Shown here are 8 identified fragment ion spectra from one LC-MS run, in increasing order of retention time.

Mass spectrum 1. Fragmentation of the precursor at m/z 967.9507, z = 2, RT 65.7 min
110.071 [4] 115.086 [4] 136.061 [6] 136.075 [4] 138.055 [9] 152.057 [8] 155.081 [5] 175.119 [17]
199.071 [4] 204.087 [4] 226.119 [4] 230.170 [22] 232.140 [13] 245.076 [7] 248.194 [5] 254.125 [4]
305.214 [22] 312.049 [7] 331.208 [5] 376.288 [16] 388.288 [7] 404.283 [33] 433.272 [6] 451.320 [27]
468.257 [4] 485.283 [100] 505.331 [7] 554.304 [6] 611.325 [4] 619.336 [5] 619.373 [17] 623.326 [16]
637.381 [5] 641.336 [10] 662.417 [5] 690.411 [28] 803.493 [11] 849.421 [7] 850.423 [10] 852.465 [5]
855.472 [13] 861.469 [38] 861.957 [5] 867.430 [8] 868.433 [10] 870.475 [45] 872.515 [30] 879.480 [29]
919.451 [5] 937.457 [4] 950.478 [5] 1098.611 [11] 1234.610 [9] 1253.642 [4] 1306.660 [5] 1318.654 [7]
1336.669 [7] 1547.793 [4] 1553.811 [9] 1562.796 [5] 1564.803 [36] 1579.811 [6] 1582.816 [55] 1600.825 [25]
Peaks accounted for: y1 = 175.119, y2 = 232.140, y3 = 331.208, y5 = 485.283, b1 = 404.283, b2 = 505.331, b3 = 619.373, b4 = 690.411, b5 = 803.493, y5-NH3 = 468.257, y6-H3PO4 = 554.304, y7-H3PO4 = 641.336, y9-H3PO4 = 867.430, b6-H3PO4 = 872.515, b8-H3PO4 = 1098.611, a1 = 376.288, a4 = 662.417, intact tag = 305.214
Peptide call: (+304.21)-VTNAIS(+79.97)PESS(+79.97)PGVGR
Posterior probability: 0.98
Also possible: nothing close
Error: -0.2 ppm; Explained intensity: 40%; Backbone bonds with an ion: 9 of 14

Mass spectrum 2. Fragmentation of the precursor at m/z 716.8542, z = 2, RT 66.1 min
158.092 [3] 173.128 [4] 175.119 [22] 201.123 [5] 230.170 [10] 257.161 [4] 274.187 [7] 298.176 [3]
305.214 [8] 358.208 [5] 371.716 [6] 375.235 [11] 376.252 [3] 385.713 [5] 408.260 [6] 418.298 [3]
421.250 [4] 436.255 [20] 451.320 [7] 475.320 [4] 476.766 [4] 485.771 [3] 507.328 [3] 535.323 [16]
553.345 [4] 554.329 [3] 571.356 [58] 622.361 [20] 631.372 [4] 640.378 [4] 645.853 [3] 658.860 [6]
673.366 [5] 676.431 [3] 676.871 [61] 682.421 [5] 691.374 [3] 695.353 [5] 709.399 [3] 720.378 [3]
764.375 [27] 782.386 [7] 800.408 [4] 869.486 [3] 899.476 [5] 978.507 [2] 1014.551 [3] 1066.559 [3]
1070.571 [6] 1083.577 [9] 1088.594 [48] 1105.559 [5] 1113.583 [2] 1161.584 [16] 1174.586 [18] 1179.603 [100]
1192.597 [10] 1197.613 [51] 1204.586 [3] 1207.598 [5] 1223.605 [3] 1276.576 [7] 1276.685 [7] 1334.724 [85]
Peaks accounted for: y1 = 175.119, y2 = 274.187, y3 = 375.235, y5 = 571.356, b1 = 436.255, b2 = 535.323, b3 = 695.353, y1-NH3 = 158.092, y2-NH3 = 257.161, y3-NH3 = 358.208, y5-H2O = 553.345, y5-NH3 = 554.329, y6-H3PO4 = 640.378, y7-H3PO4 = 800.408, y8-H3PO4 = 899.476, b4-H3PO4 = 764.375, a1 = 408.260, a2 = 507.328, internal PVT = 298.176, intact tag = 305.214
Peptide call: (+304.21)-MVC(+57.02)S(+79.97)PVTVR
Posterior probability: 0.99
Also possible: nothing close
Error: -0.1 ppm; Explained intensity: 28%; Backbone bonds with an ion: 7 of 8

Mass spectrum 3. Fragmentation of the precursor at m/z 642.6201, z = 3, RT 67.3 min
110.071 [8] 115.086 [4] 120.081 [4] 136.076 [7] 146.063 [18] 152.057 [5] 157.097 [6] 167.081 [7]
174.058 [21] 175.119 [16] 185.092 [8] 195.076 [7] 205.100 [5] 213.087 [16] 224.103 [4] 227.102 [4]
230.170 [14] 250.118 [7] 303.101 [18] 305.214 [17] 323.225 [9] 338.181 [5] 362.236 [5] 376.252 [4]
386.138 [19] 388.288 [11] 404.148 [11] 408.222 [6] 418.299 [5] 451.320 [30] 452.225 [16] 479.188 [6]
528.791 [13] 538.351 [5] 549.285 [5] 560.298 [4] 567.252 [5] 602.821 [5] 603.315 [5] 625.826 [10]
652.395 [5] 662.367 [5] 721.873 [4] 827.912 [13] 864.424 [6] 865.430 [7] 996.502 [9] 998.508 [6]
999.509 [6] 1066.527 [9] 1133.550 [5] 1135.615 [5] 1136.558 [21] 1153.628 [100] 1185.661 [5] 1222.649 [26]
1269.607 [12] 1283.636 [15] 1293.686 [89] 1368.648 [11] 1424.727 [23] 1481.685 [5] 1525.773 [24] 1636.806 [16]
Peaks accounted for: y1 = 175.119, y2 = 338.181, y3 = 452.225, y4 = 567.252, y6++ = 528.791, y7 = 1153.628, b1 = 174.058, b2 = 303.101, b3 = 404.148, y7-H2O = 1135.615, y8-H3PO4 = 1222.649, y9-H3PO4 = 1293.686, y10-H3PO4 = 1424.727, y11-H3PO4 = 1525.773, y12-H3PO4++ = 827.912, b3-H2O = 386.138, a1 = 146.063, immonium Y = 136.076, intact tag = 305.214
Peptide call: (+42.01)-METMAS(+79.97)PGK(+304.21)DNYR
Posterior probability: 0.98
Also possible: nothing close
Error: -0.0 ppm; Explained intensity: 56%; Backbone bonds with an ion: 9 of 12

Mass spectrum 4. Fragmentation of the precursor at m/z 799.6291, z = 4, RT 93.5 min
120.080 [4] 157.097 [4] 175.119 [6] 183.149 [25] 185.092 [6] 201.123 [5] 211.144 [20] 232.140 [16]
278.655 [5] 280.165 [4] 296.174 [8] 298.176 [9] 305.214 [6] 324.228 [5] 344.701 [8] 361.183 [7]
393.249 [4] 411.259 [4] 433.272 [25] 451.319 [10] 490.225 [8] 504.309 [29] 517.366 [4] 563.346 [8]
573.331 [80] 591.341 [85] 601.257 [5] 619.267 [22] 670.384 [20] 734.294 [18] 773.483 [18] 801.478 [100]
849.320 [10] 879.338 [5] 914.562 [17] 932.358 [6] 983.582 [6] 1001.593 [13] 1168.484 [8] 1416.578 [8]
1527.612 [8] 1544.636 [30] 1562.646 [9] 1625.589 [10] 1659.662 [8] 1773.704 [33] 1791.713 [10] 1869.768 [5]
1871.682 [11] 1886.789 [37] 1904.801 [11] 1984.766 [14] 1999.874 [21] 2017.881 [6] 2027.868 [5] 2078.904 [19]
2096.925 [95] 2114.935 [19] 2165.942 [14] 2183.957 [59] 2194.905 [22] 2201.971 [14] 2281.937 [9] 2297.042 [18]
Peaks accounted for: y1 = 175.119, y2 = 232.140, y3 = 361.183, y4 = 490.225, y5 = 619.267, y6 = 734.294, y7 = 849.320, y15 = 1871.682, y16 = 1984.766, y18 = 2194.905, y19 = 2281.937, b1 = 433.272, b2 = 504.309, b3 = 591.341, b5 = 801.478, b6 = 914.562, b7 = 1001.593, y5-H2O = 601.257, y8-H3PO4 = 932.358, y12-H3PO4 = 1416.578, y13-H3PO4 = 1544.636, y13-NH3 = 1625.589, y14-H3PO4 = 1659.662, y15-H3PO4 = 1773.704, y16-H3PO4 = 1886.789, y17-H3PO4 = 1999.874, y18-H3PO4 = 2096.925, y19-H3PO4 = 2183.957, y20-H3PO4 = 2297.042, b3-H2O = 573.331, b4-H2O = 670.384, b7-H2O = 983.582, a3 = 563.346, a5 = 773.483, internal SP-CO = 157.097, internal PL-CO = 183.149, internal SP = 185.092, internal IS = 201.123, internal PL = 211.144, internal SPL-H2O = 280.165, internal SPL = 298.176, internal PLI = 324.228, internal SPLI = 411.259, intact tag = 305.214
Peptide call: (+304.21)-QASPLISPLLNDQAC(+57.02)PRT(+79.97)DDEEEGR
Posterior probability: 0.99
Also possible: nothing close
Error: -0.1 ppm; Explained intensity: 85%; Backbone bonds with an ion: 15 of 24

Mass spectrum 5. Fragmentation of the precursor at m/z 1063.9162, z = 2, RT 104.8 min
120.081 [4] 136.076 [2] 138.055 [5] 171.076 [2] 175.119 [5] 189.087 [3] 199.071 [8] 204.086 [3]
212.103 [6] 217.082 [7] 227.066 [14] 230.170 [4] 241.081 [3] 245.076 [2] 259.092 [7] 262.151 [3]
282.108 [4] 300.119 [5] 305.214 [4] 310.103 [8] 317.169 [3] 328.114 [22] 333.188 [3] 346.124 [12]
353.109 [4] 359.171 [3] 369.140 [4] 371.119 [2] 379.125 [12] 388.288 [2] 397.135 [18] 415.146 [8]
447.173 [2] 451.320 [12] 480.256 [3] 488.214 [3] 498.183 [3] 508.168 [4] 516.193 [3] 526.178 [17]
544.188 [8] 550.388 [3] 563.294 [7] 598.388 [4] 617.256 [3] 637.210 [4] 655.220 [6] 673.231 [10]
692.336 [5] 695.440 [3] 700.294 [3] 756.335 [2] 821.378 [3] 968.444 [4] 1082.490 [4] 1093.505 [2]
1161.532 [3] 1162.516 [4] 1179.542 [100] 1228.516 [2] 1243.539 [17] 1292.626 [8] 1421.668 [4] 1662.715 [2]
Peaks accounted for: y1 = 175.119, y2 = 262.151, y3 = 333.188, y4 = 480.256, y6 = 756.335, y10 = 1243.539, b2 = 245.076, b3 = 346.124, y5-CH4SO = 563.294, y6-CH4SO = 692.336, y7-CH4SO = 821.378, y8-CH4SO = 968.444, y9-CH4SO = 1082.490, y10-CH4SO = 1179.542, y11-CH4SO = 1292.626, y12-CH4SO = 1421.668, b2-H2O = 227.066, b3-H2O = 328.114, b4-H3PO4 = 415.146, b5-H3PO4 = 544.188, b6-H3PO4 = 673.231, a2 = 217.082, internal PNF = 359.171, internal PNFE = 488.214, internal PNFEE = 617.256, immonium F = 120.081
Peptide call: (+42.01)-SDTS(+79.97)EEIPNFEEM(+15.99)FASR
Posterior probability: 0.85
Also possible: (+42.01)-SDT(+79.97)SEEIPNFEEM(+15.99)FASR [0.05]
Localization is not certain.
Error: -0.4 ppm; Explained intensity: 59%; Backbone bonds with an ion: 8 of 16

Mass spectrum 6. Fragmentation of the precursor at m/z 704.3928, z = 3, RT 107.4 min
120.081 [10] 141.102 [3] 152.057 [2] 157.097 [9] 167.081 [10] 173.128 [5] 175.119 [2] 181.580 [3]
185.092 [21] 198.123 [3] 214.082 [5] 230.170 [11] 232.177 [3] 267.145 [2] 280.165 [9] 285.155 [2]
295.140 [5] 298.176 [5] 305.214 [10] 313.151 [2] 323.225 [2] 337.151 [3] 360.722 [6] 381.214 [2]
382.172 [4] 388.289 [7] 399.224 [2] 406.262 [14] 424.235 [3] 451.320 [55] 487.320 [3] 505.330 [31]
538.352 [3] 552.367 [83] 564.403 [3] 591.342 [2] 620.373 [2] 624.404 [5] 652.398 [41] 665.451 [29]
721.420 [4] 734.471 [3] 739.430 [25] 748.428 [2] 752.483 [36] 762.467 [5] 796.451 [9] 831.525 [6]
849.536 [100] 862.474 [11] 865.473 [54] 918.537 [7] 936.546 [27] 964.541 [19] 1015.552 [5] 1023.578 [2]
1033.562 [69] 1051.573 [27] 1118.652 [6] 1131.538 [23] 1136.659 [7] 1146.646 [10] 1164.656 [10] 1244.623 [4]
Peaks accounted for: y1 = 451.320, y2 = 552.367, y3 = 665.451, y4 = 752.483, y5 = 849.536, b1 = 406.262, b2 = 505.330, b3 = 652.398, b4 = 739.430, b5 = 796.451, y4-H2O = 734.471, y5-H2O = 831.525, b2-H2O = 487.320, b4-H2O = 721.420, b6-H3PO4 = 865.473, b7-H3PO4 = 964.541, b8-H3PO4 = 1051.573, b8-H2O = 1131.538, b9-H3PO4 = 1164.656, b9-H2O = 1244.623, a3 = 624.404, internal PS-CO = 157.097, internal PS-H2O = 167.081, internal PS = 185.092, internal SIP-H2O = 280.165, internal SIP = 298.176, internal PSIT = 399.224, immonium F = 120.081, intact tag = 305.214
Peptide call: (+304.21)-TVFSGS(+79.97)VSIPSITK(+304.21)
Posterior probability: 0.98
Also possible: nothing close
Error: -0.3 ppm; Explained intensity: 74%; Backbone bonds with an ion: 10 of 13

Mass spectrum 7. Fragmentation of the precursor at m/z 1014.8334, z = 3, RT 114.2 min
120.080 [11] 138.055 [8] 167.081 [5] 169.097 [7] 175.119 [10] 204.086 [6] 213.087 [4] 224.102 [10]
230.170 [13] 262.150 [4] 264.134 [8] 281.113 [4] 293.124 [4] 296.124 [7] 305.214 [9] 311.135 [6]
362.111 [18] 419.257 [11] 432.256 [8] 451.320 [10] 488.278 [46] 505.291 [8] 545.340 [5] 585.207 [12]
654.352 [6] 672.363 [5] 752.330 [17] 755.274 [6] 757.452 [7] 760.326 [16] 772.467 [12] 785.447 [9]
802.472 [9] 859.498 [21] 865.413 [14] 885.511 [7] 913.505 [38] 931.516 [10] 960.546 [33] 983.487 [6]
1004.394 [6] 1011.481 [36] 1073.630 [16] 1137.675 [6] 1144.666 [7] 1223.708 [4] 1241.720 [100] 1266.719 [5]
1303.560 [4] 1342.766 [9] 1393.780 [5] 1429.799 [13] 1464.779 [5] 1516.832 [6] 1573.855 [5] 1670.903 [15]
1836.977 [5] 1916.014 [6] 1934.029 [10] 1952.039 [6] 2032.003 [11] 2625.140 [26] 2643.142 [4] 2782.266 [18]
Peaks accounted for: y1 = 175.119, y2 = 262.150, y4 = 432.256, y5 = 545.340, y8 = 772.467, y9 = 859.498, y10 = 960.546, y11 = 1073.630, y12 = 1144.666, y13 = 1241.720, y14 = 1342.766, y15 = 1429.799, y16 = 1516.832, y17 = 1573.855, y18 = 1670.903, y21 = 2032.003, b1 = 419.257, b6 = 1011.481, y13-H2O = 1223.708, y20-H3PO4 = 1836.977, y21-H3PO4 = 1934.029, b2-H3PO4 = 488.278, b4-H3PO4 = 672.363, b4-H2O = 752.330, b5-H3PO4 = 785.447, b5-H2O = 865.413, b6-H3PO4 = 913.505, a6 = 983.487, internal PA = 169.097, internal PPS(+79.97) = 362.111, intact tag = 305.214
Peptide call: (+304.21)-NS(+79.97)PSLQPPS(+79.97)PGSSTPALTSGGILGLSR
Posterior probability: 0.99
Also possible: nothing close
Error: -0.4 ppm; Explained intensity: 66%; Backbone bonds with an ion: 17 of 26

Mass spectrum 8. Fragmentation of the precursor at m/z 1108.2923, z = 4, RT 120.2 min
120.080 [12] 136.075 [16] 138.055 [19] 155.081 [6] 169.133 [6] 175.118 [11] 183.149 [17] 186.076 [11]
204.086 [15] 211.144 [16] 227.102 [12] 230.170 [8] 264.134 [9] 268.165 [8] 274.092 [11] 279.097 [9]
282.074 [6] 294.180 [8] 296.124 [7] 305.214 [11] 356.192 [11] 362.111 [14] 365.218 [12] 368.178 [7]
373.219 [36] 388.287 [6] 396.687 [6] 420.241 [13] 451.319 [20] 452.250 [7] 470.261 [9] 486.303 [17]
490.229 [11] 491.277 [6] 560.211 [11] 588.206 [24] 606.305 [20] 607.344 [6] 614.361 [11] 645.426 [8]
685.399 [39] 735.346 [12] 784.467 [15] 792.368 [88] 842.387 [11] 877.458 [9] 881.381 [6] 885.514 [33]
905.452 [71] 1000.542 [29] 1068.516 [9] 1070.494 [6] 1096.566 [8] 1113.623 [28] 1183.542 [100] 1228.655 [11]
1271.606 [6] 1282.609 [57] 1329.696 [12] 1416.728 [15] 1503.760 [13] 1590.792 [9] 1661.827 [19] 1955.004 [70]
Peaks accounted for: y1 = 175.118, y3 = 373.219, y4 = 486.303, y5 = 614.361, y6 = 685.399, y7 = 784.467, y8 = 885.514, y9 = 1000.542, y10 = 1113.623, y11 = 1228.655, y12 = 1329.696, y13 = 1416.728, y14 = 1503.760, y15 = 1590.792, y16 = 1661.827, y19 = 1955.004, y24++ = 1271.606, b1 = 420.241, b2 = 491.277, b3 = 606.305, b4 = 735.346, b5 = 792.368, b6 = 905.452, b7 = 1068.516, b8 = 1183.542, b9 = 1282.609, y3-NH3 = 356.192, a6 = 877.458, internal GP = 155.081, internal PL-CO = 183.149, internal PL = 211.144, internal PE = 227.102, internal LGP = 268.165, internal YD = 279.097, internal PPV = 294.180, internal PPS(+79.97) = 362.111, internal PPVA = 365.218, internal PPVAS = 452.250, internal PEPPS(+79.97) = 588.206, internal PLLGPE = 607.344, immonium Y = 136.075, intact tag = 305.214
Peptide call: (+304.21)-DADEGIYDVPLLGPEPPS(+79.97)PEPPVASSSTDLDTVAQLPTR
Posterior probability: 0.99
Also possible: nothing close
Error: -0.6 ppm; Explained intensity: 81%; Backbone bonds with an ion: 26 of 38

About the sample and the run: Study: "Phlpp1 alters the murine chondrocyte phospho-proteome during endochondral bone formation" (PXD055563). The biological material was derived from Mus musculus. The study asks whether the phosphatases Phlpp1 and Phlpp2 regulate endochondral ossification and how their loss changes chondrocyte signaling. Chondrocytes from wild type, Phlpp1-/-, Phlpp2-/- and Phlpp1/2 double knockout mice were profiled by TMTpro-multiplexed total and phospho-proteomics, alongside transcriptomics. Experimental condition: material: chondrocytes; extract: phosphopeptide enriched (Fe-NTA); fraction: 10. The enzyme used for digestion was trypsin. Instrument for these spectra: Orbitrap Fusion Lumos.